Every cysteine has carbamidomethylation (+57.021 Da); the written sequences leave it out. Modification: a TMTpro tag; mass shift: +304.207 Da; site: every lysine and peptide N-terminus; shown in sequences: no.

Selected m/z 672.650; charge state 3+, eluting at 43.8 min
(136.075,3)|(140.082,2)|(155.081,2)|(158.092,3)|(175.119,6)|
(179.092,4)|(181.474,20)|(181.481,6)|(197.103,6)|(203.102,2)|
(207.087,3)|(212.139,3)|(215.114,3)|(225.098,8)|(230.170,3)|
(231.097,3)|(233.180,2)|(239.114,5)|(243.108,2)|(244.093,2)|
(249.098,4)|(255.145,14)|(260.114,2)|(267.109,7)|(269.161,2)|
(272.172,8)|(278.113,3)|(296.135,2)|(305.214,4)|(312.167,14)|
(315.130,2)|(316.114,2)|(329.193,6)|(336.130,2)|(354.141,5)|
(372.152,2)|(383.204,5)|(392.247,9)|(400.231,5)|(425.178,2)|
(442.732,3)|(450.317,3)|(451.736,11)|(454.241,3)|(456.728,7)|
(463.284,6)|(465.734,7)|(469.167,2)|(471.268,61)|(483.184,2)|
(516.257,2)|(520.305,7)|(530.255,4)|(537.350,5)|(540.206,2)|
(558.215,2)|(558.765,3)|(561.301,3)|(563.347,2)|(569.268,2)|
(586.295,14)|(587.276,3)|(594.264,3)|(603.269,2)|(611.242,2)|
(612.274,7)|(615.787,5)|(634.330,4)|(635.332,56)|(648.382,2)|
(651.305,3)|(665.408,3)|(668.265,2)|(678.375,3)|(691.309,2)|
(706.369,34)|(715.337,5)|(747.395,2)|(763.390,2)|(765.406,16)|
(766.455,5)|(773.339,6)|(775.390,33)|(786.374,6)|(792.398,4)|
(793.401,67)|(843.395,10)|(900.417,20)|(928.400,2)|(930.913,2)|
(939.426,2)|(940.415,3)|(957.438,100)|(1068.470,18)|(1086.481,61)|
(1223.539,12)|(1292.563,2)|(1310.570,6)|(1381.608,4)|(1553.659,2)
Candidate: SAGDASHEGGGAEDAAGPR
Assignment confidence: 99%
Formula: C74[13C]7H127N25[15N]2O33
Share of listed intensity explained: 85%
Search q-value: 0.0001
Protein match: Formin-2 (Fmn2, Q9JL04)
Taxon: Mus musculus
Order not fixed by the main ion series: none
Marked peaks: 155.081 is internal-GP, 158.092 is y1-NH3, 175.119 is y1, 197.103 is internal-SH-CO, 207.087 is internal-SH-H2O, 225.098 is internal-SH, 239.114 is internal-HE-CO, 243.108 is internal-GGGA, 244.093 is internal-AGD, 249.098 is internal-HE-H2O, 255.145 is y2-NH3, 267.109 is internal-HE, 272.172 is y2, 296.135 is internal-ASH, 305.214 is cleaved tag, 312.167 is y3-NH3, 315.130 is internal-AGDA, 316.114 is internal-AED, 329.193 is y3, 336.130 is internal-SHE-H2O, 354.141 is internal-SHE, 383.204 is y4-NH3, 392.247 is b1, 400.231 is y4, 425.178 is internal-ASHE, 454.241 is y5-NH3, 456.728 is b7-H2O++, 463.284 is b2, 465.734 is b7++, 471.268 is y5, 520.305 is b3, 530.255 is b8++, 558.765 is b9++, 569.268 is y6-NH3, 586.295 is y6, 587.276 is b10++, 603.269 is y13-H2O++, 612.274 is y13++, 615.787 is b11++, 635.332 is b4, 651.305 is b12++, 678.375 is a5, 691.309 is y15++, 706.369 is b5, 715.337 is y7, 765.406 is a6, 773.339 is b14++, 775.390 is b6-H2O, 786.374 is y8, 793.401 is b6, 843.395 is y9, 900.417 is y10, 939.426 is y11-H2O, 940.415 is y11-NH3, 957.438 is y11, 1068.470 is y12-H2O, 1086.481 is y12, 1223.539 is y13, 1292.563 is y14-H2O, 1310.570 is y14, 1381.608 is y15, 1553.659 is y17

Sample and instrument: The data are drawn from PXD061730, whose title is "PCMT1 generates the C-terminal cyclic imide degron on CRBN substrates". Species listed for the study: Homo sapiens and Mus musculus. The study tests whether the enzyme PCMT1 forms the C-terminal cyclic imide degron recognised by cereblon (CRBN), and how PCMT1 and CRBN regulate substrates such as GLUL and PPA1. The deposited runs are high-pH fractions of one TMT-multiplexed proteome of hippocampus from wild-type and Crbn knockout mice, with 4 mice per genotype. Sample conditions: run type: fraction series; material: hippocampus; tmt channels: wild type and Crbn knockout mice (4 each); fraction: 14. Protein cleavage by trypsin. Instrument used: Orbitrap Eclipse. Fragmentation used: HCD.